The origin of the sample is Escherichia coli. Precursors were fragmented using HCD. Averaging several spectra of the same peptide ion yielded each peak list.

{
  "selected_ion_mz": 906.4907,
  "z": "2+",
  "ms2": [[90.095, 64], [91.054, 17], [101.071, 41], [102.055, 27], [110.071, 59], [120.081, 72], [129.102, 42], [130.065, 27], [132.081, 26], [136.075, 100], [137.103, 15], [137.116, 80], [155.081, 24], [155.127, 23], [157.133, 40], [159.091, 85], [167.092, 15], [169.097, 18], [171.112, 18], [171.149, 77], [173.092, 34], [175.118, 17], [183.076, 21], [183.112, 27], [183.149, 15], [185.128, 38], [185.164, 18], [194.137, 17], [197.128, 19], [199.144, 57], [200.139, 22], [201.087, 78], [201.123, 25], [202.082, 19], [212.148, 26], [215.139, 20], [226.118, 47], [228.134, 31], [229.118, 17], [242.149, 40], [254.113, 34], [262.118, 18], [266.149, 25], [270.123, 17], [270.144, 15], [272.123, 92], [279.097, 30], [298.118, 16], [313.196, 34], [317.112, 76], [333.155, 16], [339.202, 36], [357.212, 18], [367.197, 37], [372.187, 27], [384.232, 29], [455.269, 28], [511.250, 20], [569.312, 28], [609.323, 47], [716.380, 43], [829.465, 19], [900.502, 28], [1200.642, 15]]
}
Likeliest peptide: EAAIQVSNVAIFNAATGK[+8.0142]
Match confidence: confident, 99%
PTMs: a heavy SILAC label on K18 | Calculated monoisotopic mass: 1810.9669 Da | Cleavages seen: 12 of 17 | Stretches of unproven order: E1-A2, I4-V6, S7-V9
What each peak is: 155.13 y(1) +K[+8.0142]; 212.15 y(2) +G; 313.20 y(3) +T; 384.23 y(4) +A; 455.27 y(5) +A; 569.31 y(6) +N; 716.38 y(7) +F; 829.47 y(8) +I; 900.50 y(9) +A; 1200.64 y(12) +SNV; 201.09 b(2) +EA; 272.12 b(3) +A; 137.12 y(1)-H2O; 194.14 y(2)-H2O; 183.08 b(2)-H2O; 254.11 b(3)-H2O; 367.20 b(4)-H2O; 102.06 a(1); 173.09 a(2); 333.16 int FNA; 372.19 int SNVA; 101.07 Imm-Q; 120.08 Imm-F